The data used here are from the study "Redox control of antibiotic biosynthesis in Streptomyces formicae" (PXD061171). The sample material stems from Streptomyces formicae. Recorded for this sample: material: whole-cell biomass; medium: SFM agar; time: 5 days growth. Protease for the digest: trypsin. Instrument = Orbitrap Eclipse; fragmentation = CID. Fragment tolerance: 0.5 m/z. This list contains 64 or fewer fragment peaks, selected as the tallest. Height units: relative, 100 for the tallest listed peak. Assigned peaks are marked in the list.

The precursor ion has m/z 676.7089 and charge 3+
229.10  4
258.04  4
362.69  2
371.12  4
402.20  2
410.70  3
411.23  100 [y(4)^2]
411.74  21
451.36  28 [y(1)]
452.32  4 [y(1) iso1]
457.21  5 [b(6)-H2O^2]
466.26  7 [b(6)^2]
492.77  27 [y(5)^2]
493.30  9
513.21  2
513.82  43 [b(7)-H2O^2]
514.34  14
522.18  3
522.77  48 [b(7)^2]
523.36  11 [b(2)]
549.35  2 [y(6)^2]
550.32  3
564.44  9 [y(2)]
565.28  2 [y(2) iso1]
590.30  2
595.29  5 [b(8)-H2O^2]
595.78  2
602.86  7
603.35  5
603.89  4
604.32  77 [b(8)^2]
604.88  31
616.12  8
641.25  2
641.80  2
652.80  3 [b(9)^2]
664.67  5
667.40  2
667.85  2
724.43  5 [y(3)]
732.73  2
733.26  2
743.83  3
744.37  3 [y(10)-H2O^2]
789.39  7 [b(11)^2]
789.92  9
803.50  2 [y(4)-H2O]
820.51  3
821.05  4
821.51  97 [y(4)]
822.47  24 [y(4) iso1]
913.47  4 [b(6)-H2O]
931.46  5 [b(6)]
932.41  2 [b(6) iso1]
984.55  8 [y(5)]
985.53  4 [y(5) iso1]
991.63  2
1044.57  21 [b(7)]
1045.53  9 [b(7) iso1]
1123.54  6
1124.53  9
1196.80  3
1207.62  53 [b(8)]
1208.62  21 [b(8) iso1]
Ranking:
* (tmtpro)-AFSYGTLYPC(cam)LK(tmtpro), 99%
Theoretical neutral mass: 2027.1047 Da; Precursor error: +0.1 ppm; Matched intensity: 77%; Cleavages seen: 7 of 11